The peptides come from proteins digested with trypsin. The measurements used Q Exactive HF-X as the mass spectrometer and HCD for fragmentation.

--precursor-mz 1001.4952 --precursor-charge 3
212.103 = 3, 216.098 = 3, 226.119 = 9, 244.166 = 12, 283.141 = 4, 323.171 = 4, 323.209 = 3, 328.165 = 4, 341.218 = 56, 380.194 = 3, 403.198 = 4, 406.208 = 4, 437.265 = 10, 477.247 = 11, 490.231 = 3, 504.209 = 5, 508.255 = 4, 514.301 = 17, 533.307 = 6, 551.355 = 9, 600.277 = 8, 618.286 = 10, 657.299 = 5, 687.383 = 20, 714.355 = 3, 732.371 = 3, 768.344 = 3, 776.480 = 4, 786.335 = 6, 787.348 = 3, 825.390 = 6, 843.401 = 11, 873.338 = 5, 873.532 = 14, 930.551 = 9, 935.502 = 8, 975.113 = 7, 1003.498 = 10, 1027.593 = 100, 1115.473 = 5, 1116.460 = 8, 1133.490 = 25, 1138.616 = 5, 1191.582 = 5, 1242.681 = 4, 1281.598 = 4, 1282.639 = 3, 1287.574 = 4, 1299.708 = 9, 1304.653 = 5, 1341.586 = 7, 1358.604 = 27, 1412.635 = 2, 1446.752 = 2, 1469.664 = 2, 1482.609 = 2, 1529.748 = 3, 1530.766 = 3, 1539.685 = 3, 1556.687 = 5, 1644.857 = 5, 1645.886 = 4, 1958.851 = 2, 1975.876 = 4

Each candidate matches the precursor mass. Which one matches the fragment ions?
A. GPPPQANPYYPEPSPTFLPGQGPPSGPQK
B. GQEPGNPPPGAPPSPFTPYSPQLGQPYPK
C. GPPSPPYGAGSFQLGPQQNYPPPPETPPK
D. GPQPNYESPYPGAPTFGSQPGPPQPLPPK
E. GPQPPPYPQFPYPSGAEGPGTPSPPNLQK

D, peptide GPQPNYESPYPGAPTFGSQPGPPQPLPPK.

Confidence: 0.99
Peak identities: 212.103 is int PN, 216.098 is int SQ, 226.119 is int PQ, 244.166 is y2, 283.141 is b3, 323.171 is int PQP, 323.209 is y3-H2O, 341.218 is y3, 380.194 is b4, 403.198 is int PTFG, 437.265 is y8^2, 477.247 is int PGPPQ, 490.231 is int PTFGS, 504.209 is int PNYE, 514.301 is y10^2, 533.307 is int PPQPL, 551.355 is y5, 600.277 is int PQPNY, 618.286 is int PTFGSQ, 657.299 is b6, 768.344 is b7-H2O, 776.480 is y7, 786.335 is b7, 873.532 is y8, 930.551 is y9, 935.502 is y19^2, 1027.593 is y10, 1115.473 is b10-H2O, 1116.460 is b10-NH3, 1133.490 is b10, 1138.616 is y11-NH3, 1242.681 is y12, 1287.574 is b12, 1299.708 is y13, 1341.586 is b13-NH3, 1358.604 is b13, 1446.752 is y14, 1539.685 is b15-NH3, 1556.687 is b15, 1644.857 is y16, 1958.851 is b19-NH3, 1975.876 is b19